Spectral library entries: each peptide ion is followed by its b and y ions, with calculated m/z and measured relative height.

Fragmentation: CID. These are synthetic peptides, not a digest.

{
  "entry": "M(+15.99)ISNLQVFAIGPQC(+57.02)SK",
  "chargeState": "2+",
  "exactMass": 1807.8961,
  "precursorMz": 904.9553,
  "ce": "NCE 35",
  "x": [261.127,348.159,394.175,462.202,504.253,522.234,575.286,619.287,674.358,676.308,703.344,731.380,774.896,789.392,802.413,831.438,860.429,949.481,1007.498,1020.518,1106.566,1133.602,1190.624,1234.625,1287.677,1347.709,1415.735,1461.752,1548.784,1575.766,1661.868,1662.798],
  "abundance": [1,1,3,2,1,1,8,18,1,100,4,1,6,22,10,1,28,6,34,10,18,38,7,12,1,2,1,3,4,1,1,1],
  "annotation": ["b2","b3","y3","b4","y9^2","y4","b5","y5","y12^2","y6","b6","y13^2","y14^2","y7","b7","y15^2","y8","b8","y9","b9","y10","b10","b11","y11","b12","y12","b13","y13","y14","b14","y15","b15"]
}

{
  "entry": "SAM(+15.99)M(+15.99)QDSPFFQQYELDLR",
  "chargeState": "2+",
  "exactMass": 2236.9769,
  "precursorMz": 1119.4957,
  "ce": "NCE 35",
  "x": [403.230,453.147,516.314,581.206,606.306,645.357,696.233,728.367,783.265,808.420,829.396,880.318,893.426,936.479,1027.386,1064.537,1174.454,1211.605,1302.513,1358.674,1430.572,1455.727,1542.759,1593.635,1657.786,1722.677,1785.844,1835.761,1932.880,1950.788],
  "abundance": [20,5,19,6,1,34,19,1,23,50,1,2,1,48,18,60,22,48,21,5,17,100,44,10,12,23,5,8,4,10],
  "annotation": ["y3","b4","y4","b5","y9^2","y5","b6","y11^2","b7","y6","y13^2","b8","y14^2","y7","b9","y8","b10","y9","b11","y10","b12","y11","y12","b13","y13","b14","y14","b15","y15","b16"]
}

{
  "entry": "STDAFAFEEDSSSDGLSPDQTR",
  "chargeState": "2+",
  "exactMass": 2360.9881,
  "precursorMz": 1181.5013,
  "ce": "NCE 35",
  "x": [404.225,519.252,522.219,593.257,616.305,625.286,703.337,740.325,747.321,811.842,816.421,869.368,873.442,885.377,920.895,988.469,994.429,998.410,1029.948,1075.501,1087.461,1113.437,1162.533,1200.469,1249.566,1287.501,1364.592,1374.533,1489.560,1493.635,1546.582,1622.678,1659.666,1746.698,1769.746,1840.783,1843.750,1958.777,1987.852],
  "abundance": [11,2,2,6,67,4,100,4,1,1,7,6,26,1,4,18,5,5,2,20,1,14,12,3,11,7,20,5,13,14,3,18,43,38,11,7,1,3,1],
  "annotation": ["y3","y4","b5","b6","y5","y12^2","y6","b7","y14^2","y15^2","y7","b8","y8","y16^2","y17^2","y9","y18^2","b9","y19^2","y10","y20^2","b10","y11","b11","y12","b12","y13","b13","b14","y14","b15","y15","b16","b17","y16","y17","b18","b19","y18"]
}

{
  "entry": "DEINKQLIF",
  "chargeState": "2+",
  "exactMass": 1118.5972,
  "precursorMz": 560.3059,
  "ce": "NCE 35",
  "x": [166.086,245.077,279.170,358.161,364.682,381.729,392.254,421.224,438.271,472.204,477.766,502.792,520.313,600.299,648.408,728.357,762.451,841.441,875.535,954.525,1004.578],
  "abundance": [4,4,8,3,1,1,1,18,2,2,100,1,2,3,2,4,6,32,4,29,1],
  "annotation": ["y1","b2","y2","b3","b6^2","y6^2","y3","b7^2","y7^2","b4","b8^2","y8^2","y4","b5","y5","b6","y6","b7","y7","b8","y8"]
}